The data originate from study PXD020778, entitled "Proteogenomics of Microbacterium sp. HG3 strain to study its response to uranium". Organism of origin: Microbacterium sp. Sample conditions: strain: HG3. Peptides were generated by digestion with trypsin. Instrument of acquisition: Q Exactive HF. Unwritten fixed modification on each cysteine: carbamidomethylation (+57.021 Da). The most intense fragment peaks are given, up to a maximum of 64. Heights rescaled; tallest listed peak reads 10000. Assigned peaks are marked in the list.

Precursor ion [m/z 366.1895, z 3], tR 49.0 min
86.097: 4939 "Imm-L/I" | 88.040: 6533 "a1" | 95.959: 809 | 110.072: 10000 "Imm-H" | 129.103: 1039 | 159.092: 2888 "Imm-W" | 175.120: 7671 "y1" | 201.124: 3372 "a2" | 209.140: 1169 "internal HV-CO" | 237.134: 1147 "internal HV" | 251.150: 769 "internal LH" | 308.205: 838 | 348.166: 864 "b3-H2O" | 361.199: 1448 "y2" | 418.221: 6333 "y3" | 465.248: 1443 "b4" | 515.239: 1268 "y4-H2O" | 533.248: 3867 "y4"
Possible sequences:
  DLHVVDGWR - near certain, 99%
Calculated monoisotopic mass: 1095.5461 Da; Mass error: +0.5 ppm; Share of listed intensity explained: 95%; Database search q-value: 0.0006; Residues whose order the peaks leave open: D1-V4